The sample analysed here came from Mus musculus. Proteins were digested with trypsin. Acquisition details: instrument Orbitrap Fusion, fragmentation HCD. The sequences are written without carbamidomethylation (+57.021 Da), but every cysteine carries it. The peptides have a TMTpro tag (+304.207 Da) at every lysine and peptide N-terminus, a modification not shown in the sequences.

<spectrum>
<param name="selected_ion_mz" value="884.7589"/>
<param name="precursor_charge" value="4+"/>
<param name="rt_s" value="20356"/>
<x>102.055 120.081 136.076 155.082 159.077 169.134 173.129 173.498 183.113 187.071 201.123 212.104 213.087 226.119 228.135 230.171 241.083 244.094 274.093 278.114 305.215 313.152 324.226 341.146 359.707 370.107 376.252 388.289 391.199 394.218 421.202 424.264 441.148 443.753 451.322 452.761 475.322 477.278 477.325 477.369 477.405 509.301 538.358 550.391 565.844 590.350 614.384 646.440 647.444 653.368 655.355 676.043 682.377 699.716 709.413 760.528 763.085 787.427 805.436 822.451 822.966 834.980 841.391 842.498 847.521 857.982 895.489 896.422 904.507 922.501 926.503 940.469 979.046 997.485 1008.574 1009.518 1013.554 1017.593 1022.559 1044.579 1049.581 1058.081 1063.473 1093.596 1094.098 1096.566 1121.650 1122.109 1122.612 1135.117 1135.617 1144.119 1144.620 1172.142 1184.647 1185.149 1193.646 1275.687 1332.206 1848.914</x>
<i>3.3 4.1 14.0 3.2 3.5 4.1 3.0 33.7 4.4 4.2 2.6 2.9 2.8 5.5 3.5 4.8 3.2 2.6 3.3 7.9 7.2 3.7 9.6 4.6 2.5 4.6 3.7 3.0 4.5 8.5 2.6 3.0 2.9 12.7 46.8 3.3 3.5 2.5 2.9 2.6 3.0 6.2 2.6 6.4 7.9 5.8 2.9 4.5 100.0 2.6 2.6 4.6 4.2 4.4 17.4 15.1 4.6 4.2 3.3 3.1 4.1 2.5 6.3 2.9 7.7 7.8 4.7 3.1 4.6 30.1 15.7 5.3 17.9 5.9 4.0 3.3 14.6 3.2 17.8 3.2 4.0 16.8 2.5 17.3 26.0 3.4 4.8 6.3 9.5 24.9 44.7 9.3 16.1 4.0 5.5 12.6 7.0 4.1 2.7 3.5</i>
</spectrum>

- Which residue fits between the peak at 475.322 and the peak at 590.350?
  Here the gap is 115.028, a match for aspartate (D) with its residue mass of 115.027.

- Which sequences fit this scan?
  AVDQSVLLMRPEAELSAATVYNLLPVK (prob. 99%)

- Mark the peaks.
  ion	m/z
imm E	102.055
imm Y	136.076
internal SA	159.077
internal LS-CO	173.129
internal LS-H2O	183.113
internal LS	201.123
internal NL	228.135
internal DQ	244.094
internal YN	278.114
tag ion	305.215
y3^2	324.226
b1	376.252
internal YNL	391.199
y1	451.322
b2	475.322
y2	550.391
b3	590.350
y3	647.444
b10^2	709.413
y4	760.528
b5-H2O	787.427
b5	805.436
b12^2	822.451
b13^2	857.982
b6	904.507
b14^2	922.501
b15^2	979.046
b16-H2O^2	1013.554
b7	1017.593
b16^2	1022.559
b17^2	1058.081
b18^2	1093.596
b18^2+i	1094.098
b19-H2O^2	1135.117
b19-NH3^2	1135.617
b19^2	1144.119
b19^2+i	1144.620
b20-H2O^2	1184.647
b20-NH3^2	1185.149
b20^2	1193.646
b22^2	1332.206

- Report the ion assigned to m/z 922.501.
  The peak at m/z 922.501 is assigned to b14^2, which represents the first 14 residues (AVDQSVLLMRPEAE), charge 2+.

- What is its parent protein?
  Alpha-2-macroglobulin (A2M, Q7SIH1, Bos taurus), residues 599 to 625.

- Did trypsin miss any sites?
  Missed sites: 0.

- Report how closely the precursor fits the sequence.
  The computed m/z is 884.7568; the error is therefore +2.4 ppm.